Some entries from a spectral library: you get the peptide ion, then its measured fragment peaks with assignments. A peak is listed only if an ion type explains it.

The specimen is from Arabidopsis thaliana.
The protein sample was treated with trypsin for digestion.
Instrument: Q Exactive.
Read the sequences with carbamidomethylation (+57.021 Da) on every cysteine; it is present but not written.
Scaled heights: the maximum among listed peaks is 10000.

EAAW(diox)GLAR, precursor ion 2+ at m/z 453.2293
416.263[10000] [y(4)]; 705.370[5396] [y(6)]; 634.334[3484] [y(5)]; 246.157[3223] [y(2)]; 175.120[3120] [y(1)]
173.093[2585] [a(2)]; 617.307[2164] [y(5)-17]; 359.242[1864] [y(3)]; 201.088[1274] [b(2)]; 183.077[1200] [b(2)-18]
229.131[865] [y(2)-17]; 776.405[741] [y(7)]; 158.094[647] [y(1)-17]; 254.115[611] [b(3)-18]
Reliability: fairly confident

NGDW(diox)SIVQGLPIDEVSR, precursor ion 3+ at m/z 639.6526
815.430[10000] [y(7)]; 605.292[2610] [y(5)]; 175.120[1970] [y(1)]; 408.218[1614] [y(7)^2]; 718.377[1333] [y(6)]
490.264[1242] [y(4)]; 985.536[1111] [y(9)]; 172.072[969] [b(2)]; 505.169[667] [b(4)]; 287.100[651] [b(3)]
Reliability: fairly confident